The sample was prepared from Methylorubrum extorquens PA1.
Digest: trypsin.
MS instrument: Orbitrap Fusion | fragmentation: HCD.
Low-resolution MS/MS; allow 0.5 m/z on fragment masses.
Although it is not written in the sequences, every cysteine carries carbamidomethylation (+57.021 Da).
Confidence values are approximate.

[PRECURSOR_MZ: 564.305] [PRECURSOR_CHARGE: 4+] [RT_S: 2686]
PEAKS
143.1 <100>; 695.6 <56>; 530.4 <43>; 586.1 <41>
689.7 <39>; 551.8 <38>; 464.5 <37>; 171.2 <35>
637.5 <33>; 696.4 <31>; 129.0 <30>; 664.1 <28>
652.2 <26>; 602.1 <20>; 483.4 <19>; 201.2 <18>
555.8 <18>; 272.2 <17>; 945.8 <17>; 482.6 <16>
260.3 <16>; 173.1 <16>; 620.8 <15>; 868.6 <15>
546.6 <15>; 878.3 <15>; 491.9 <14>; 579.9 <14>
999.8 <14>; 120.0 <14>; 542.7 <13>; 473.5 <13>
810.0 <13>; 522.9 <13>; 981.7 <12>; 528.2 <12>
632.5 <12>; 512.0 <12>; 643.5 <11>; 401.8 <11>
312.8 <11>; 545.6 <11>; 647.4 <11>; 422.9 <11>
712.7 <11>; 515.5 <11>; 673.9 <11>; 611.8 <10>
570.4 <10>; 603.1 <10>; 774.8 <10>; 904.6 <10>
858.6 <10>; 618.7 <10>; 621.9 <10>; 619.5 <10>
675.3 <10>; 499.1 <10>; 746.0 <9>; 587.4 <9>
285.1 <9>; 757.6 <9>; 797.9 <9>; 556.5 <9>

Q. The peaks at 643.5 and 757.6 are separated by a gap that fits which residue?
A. They sit 114.1 apart, and that matches asparagine (N) (residue mass 114.0).

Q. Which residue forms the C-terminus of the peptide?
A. It is lysine (K).

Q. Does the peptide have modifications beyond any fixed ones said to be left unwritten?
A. The answer is no.

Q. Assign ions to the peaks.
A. y1-H2O 129.0 | a2 143.1 | b2 171.2 | y8(2+) 422.9 | y4 or y9(2+) 473.5 | y10(2+) 522.9 | y5 530.4 | y17(3+) 586.1 | y12(2+) 602.1 | b6 or y13(2+) 637.5 | y6 643.5 | y20(3+) 695.6 | y7 757.6 | y17(2+) 878.3 | y9 945.8 | b9 981.7

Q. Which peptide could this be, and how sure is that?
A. {"AVMVVHNETATGVTSNIGAVRK": "almost certain"}

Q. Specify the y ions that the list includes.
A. y5, y6, y7, y8, y9, y10, y12, y17 and y20.

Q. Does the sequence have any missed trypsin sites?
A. The chain stayed uncut after R21, which makes 1.